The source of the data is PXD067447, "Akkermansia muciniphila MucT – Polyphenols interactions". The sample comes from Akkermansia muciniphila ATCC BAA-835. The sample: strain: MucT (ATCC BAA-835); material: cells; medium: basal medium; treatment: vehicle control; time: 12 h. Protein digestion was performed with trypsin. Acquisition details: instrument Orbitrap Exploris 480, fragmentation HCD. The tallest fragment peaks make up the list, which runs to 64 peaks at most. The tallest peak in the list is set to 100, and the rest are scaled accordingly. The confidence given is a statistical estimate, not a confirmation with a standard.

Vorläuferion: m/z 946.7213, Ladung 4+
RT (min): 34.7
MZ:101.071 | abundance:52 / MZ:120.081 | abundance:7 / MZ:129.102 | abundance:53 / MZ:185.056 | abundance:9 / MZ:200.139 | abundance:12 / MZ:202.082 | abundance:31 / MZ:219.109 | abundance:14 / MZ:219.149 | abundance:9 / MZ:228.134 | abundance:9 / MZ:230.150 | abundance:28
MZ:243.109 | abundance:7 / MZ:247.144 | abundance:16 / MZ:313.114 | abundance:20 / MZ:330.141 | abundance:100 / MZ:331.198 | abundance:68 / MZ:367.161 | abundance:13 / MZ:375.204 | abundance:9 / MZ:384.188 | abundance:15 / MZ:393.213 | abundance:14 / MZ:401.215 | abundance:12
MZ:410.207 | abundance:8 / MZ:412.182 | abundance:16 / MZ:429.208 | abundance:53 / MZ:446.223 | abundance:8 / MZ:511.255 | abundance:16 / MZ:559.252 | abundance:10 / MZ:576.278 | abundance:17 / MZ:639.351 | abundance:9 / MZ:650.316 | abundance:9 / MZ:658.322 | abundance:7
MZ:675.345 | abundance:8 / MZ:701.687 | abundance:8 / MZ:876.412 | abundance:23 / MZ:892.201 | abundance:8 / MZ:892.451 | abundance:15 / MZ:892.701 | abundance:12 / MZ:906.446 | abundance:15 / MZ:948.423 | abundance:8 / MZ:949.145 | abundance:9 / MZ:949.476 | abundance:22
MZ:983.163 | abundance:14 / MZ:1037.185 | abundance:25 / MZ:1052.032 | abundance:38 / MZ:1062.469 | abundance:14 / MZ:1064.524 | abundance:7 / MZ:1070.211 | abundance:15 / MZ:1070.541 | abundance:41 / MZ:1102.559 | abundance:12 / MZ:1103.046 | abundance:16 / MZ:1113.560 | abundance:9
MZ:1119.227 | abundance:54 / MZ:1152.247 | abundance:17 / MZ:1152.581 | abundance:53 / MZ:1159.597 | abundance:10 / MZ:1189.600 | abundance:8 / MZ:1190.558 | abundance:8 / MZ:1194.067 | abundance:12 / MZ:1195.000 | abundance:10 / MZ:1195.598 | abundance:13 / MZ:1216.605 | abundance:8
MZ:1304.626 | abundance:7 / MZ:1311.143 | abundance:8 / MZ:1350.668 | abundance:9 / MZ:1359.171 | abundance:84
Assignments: 331.198: y3, 446.223: y4, 650.316: y6, 876.412: y8, 1062.469: y10, 1190.558: y11, 1304.626: y12, 1052.032: y19++, 701.687: y19+++, 1102.559: y20++, 1216.605: y22++, 1359.171: y25++, 906.446: y25+++, 949.145: y26+++, 1037.185: y28+++, 1070.211: y29+++, 1119.227: y30+++, 1152.247: y31+++, 202.082: b2, 330.141: b3, 429.208: b4, 576.278: b5, 675.345: b6, 1064.524: b29+++, 1113.560: b30+++, 129.102: y1-H2O, 1350.668: y25-NH3++, 185.056: b2-NH3, 313.114: b3-NH3, 412.182: b4-NH3, 559.252: b5-NH3, 658.322: b6-NH3, 401.215: a4, 200.139: int(QV-CO), 219.149: int(VF-CO), 228.134: int(QV), 230.150: int(TK), 243.109: int(NQ), 247.144: int(VF), 375.204: int(QVF), 393.213: int(YTK), 410.207: int(FVY), 511.255: int(FVYT), 101.071: Q immonium, 120.081: F immonium, 949.476: y26+++ isotope, 1070.541: y29+++ isotope, 1152.581: y31+++ isotope
Call: SNQVFVYTKPGMDITPTVMKELNKDAPEGFDPSK (firm)
Modified residues: none
Molecular formula: C168H263N41O54S2
Calculated monoisotopic mass: 3782.8535 Da
Error: +0.7 ppm
Share of listed intensity explained: 85%
Cleavages seen: 18 of 33
From protein: Outer membrane chaperone Skp (OmpH) (Amuc_0405, B2UND1)
Precursor neutral mass: 3782.856 Da